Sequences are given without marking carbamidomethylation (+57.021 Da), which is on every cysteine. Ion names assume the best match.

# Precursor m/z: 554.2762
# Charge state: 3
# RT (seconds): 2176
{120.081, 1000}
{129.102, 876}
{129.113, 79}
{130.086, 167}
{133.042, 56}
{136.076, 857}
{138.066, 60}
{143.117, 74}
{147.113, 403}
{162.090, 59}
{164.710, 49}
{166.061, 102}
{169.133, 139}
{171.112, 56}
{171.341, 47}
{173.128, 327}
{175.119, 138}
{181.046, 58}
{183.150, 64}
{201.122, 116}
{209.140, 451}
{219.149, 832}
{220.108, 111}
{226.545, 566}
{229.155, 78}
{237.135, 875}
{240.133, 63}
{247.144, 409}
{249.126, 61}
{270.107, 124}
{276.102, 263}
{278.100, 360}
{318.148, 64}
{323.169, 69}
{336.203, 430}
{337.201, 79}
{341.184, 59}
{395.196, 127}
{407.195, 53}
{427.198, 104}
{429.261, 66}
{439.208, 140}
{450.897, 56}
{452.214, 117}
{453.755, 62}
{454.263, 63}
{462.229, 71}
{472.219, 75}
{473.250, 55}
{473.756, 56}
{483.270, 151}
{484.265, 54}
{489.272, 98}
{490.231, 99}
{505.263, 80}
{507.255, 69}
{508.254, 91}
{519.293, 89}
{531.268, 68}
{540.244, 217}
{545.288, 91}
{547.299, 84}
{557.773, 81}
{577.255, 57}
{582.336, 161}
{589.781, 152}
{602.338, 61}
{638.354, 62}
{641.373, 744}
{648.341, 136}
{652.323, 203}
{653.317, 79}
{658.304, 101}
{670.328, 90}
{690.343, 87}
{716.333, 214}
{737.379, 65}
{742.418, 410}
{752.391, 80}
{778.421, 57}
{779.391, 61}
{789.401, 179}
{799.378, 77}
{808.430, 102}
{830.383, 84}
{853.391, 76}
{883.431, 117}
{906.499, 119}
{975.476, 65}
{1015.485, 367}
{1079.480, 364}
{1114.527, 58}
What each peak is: 147.113: y1, 452.214: y4, 716.333: y6, 853.391: y7, 427.198: y7^2, 1079.480: y9, 540.244: y9^2, 589.781: y10^2, 658.304: y11^2, 439.208: y11^3, 247.144: b2, 483.270: b4, 582.336: b5, 808.430: b7, 473.250: b8^2, 129.102: y1-18, 130.086: y1-17, 201.122: y2-17, 395.196: y7-64^2, 1015.485: y9-64, 219.149: a2, 336.203: internal VVH, 120.081: immonium F, 136.076: immonium Y, 473.756: b8^2 13C
Ranked matches:
1. FVVHVPEHYTSM[Oxidation]AK: very high
Modified residues: oxidation on M12 | Elemental formula: C76H113N19O21S | Mass error: -0.7 ppm | Matched intensity: 46% | Bond coverage: 8 of 13 | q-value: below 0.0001 | Order not shown by the fragments: F1-V2, P6-E7, Y9-T10, S11-A13

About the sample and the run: Species: Fervidobacterium pennivorans DSM 9078. Recorded for this sample: strain: DSM 9078; genome: CP003260. The protease here was trypsin. Source instrument: Orbitrap Exploris 480.